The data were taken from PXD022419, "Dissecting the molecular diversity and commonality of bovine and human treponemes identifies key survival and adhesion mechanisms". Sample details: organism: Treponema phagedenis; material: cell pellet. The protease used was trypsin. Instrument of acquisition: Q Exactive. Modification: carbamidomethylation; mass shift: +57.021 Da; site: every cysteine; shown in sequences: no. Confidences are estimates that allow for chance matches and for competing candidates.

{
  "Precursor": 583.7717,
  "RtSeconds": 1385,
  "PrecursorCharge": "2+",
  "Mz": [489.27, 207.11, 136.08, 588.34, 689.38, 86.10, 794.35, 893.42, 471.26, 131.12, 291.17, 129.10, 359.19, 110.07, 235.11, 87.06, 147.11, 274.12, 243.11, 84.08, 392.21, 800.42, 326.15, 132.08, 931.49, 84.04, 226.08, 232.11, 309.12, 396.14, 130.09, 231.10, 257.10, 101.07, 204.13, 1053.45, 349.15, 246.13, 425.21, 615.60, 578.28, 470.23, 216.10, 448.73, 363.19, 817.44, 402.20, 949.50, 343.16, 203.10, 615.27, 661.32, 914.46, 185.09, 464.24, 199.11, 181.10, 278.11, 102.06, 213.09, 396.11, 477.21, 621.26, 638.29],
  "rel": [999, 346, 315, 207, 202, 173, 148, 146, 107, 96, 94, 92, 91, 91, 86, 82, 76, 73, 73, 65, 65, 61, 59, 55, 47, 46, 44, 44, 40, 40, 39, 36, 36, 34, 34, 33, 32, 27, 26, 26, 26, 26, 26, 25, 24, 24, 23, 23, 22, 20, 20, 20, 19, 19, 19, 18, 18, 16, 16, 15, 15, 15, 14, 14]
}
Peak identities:
  147.11 y1 +K
  363.19 y3 +SE
  464.24 y4 +T
  578.28 y5 +N
  794.35 y7 +SE
  893.42 y8 +V
  1053.45 y9 +C
  274.12 b2 +LC
  129.10 y1-H2O
  130.09 y1-NH3
  246.13 a2
  84.04 imm. E-H2O
  84.08 imm. K-NH3
  86.10 imm. L/I
  87.06 imm. N
  102.06 imm. E
Matches:
- LCVSENTSEK [confident]
Modified residues: only the fixed ones; Molecular formula: C46H79N13O20S; Monoisotopic mass: 1165.5285 Da; Mass error: +0.3 ppm; Share of listed intensity explained: 22%; Cleavages seen: 7 of 9; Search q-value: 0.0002; Observed mass: 1165.529 Da
Further peaks fit a co-eluting peptide: AYNQTVPTSGK [z=2] - y2 204.13, b2 235.11, y3 291.17, b3 349.15, y4 392.21, b4 477.21, y5 489.27, y6 588.34, y7 689.38, y8 817.44, y9 931.49